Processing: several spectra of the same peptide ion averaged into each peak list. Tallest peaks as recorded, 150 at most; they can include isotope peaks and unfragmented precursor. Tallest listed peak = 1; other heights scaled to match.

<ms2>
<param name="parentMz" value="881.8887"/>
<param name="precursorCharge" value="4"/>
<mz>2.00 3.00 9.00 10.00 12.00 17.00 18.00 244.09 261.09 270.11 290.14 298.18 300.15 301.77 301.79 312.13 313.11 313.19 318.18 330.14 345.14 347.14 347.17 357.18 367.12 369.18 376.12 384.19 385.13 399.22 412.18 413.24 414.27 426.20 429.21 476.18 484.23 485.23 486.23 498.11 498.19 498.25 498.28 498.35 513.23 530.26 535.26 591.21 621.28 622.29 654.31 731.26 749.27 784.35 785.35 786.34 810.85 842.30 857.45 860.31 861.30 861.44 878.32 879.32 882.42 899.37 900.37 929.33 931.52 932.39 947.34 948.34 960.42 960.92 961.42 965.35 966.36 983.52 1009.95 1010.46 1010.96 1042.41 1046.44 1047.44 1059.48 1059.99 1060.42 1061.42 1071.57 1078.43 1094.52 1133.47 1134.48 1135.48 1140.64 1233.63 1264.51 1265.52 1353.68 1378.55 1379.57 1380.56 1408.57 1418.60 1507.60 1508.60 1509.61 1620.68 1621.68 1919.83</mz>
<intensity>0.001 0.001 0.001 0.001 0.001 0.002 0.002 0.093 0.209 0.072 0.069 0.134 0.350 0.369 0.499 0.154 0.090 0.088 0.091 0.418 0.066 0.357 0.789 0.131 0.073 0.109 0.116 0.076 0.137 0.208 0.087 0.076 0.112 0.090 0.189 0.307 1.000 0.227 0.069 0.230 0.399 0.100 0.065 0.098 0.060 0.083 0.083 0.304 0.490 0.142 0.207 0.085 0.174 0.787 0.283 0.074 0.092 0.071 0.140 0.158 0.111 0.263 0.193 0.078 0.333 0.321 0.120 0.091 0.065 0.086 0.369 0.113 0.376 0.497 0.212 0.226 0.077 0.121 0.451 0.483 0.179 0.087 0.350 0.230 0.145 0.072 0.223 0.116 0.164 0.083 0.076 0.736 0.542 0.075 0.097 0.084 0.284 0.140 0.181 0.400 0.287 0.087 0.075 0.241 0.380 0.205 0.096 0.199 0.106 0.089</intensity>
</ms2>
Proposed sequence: SQMEDGTESINSQVVGLELENMSFDYHHGDR
Match probability: 99%
Other possibilities: n/a
Modifications: none; Elemental formula: C146H222N42O56S2; Theoretical neutral mass: 3523.5256 Da; Explained intensity: 73%; Bond coverage: 22 of 30; Stretches of unproven order: S1-M3, G6-T7, N11-Q13, G16-E18, D30-R31
Ion assignments: y2 (290.14); y3 (347.17); y4 (484.23); y5 (621.28); y6 (784.35); y7 (899.37); y8 (1046.44); y9 (1133.47); y10 (1264.51); y11 (1378.55); y12 (1507.60); y13 (1620.68); y13²⁺ (810.85); y16 (1919.83); y16²⁺ (960.42); y17²⁺ (1009.95); y18²⁺ (1059.48); b3 (347.14); b4 (476.18); b5 (591.21); b7 (749.27); b8 (878.32); b9 (965.35); b10 (1078.43); y3-NH3 (330.14); b7-H2O (731.26); b8-H2O (860.31); b9-H2O (947.34); b10-H2O (1060.42); internal-EN (244.09); internal-ME (261.09); internal-GLE (300.15); internal-LEN (357.18); internal-MED (376.12); internal-VGLE (399.22); internal-GLEL (413.24); internal-NSQV (429.21); internal-ELEN (486.23); y4+i (485.23); y5+i (622.29); y6+i (785.35); y6+2i (786.34); b8-H2O+i (861.30); b8+i (879.32); y7+i (900.37); b9-H2O+i (948.34); y16²⁺+i (960.92); y16²⁺+2i (961.42); b9+i (966.36); y17²⁺+i (1010.46); y17²⁺+2i (1010.96); y8+i (1047.44); y18²⁺+i (1059.99); b10-H2O+i (1061.42); y9+i (1134.48); y9+2i (1135.48); y10+i (1265.52); y11+i (1379.57); y11+2i (1380.56); y12+i (1508.60); y12+2i (1509.61); y13+i (1621.68)

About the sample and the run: Sampled organism(s): Escherichia coli. Acquired with HCD fragmentation.